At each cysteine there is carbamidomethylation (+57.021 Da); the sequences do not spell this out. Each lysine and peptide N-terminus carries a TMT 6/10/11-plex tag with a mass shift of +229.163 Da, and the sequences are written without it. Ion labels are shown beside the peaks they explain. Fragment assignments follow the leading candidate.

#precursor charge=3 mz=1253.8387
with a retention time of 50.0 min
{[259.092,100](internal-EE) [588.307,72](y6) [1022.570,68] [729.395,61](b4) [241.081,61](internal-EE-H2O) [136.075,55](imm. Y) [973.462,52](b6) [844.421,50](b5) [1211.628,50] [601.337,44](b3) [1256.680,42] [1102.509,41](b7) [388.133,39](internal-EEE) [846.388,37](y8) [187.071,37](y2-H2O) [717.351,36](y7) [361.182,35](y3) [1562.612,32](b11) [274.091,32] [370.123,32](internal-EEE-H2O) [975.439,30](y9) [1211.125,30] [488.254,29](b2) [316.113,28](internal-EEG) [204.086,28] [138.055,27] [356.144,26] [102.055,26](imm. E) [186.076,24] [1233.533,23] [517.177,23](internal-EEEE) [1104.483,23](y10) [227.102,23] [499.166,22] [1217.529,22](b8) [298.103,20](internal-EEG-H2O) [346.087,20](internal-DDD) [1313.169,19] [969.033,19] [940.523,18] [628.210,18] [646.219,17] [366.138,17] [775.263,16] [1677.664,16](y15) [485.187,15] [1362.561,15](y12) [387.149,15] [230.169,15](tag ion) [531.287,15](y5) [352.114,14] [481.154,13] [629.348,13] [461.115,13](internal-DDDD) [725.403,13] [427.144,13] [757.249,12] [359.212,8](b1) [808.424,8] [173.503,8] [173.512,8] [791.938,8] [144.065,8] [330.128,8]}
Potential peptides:
1. EEIQDEEDDDDYVEEGEEEEEEEEGGLRGE | 99%
PTMs: only the fixed ones
Molecular formula: C148[13C]4H224N35[15N]O75
Monoisotopic mass: 3758.4925 Da
Precursor mass error: +0.5 ppm
Bond coverage: 18 of 29
Source protein: Acidic leucine-rich nuclear phosphoprotein 32 family member E (ANP32E, Q9BTT0)
Protein positions: 224-253
Protein's organism: Homo sapiens
Neutral mass: 3758.494 Da

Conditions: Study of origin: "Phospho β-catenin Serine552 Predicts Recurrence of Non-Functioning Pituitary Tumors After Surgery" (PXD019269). The biological source of the sample is Homo sapiens. Protein cleavage by trypsin. Spectra were recorded on LTQ Orbitrap using HCD fragmentation.